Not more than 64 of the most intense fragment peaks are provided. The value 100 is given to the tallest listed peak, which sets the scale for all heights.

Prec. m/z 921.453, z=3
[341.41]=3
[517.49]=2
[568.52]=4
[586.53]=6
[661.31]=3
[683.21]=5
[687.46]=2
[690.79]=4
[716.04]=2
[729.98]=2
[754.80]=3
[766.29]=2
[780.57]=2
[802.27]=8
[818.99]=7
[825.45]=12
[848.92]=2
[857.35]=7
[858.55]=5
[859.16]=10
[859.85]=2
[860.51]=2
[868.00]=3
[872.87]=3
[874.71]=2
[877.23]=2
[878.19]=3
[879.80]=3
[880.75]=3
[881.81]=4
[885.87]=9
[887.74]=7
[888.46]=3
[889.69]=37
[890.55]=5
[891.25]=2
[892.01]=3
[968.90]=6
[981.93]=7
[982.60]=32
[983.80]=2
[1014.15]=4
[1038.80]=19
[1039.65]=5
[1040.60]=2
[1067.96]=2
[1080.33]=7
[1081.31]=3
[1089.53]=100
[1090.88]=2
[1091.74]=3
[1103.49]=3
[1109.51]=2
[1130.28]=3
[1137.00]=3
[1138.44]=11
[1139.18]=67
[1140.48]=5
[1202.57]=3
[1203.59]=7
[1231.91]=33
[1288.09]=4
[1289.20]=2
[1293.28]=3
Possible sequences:
1. TSLGKVTLYYQQGC[Carbamidomethyl]TSALNC[Carbamidomethyl]GRER, 90%
Modified residues: carbamidomethylation on C14 and carbamidomethylation on C20
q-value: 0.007
Precursor neutral mass: 2761.337 Da
Fragment assignments: 690.79 is y12++, 754.80 is y13++, 818.99 is y14++, 981.93 is y16++, 1038.80 is y17++, 1138.44 is y19++, 1202.57 is y20++, 859.16 is y22+++, 586.53 is b6, 687.46 is b7, 885.87 is b16-NH3++ or b16-H2O++

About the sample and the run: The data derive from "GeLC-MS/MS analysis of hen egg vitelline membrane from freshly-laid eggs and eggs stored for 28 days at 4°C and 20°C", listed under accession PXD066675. Source species: Gallus gallus. Conditions of this sample: strain: Lohmann Tradition laying hens; material: egg vitelline membrane; time: 28 days storage; treatment: storage at 4 °C. Cleaved with trypsin. The peptides were measured on LTQ Orbitrap Velos. Expect fragment mass errors of up to 0.5 m/z.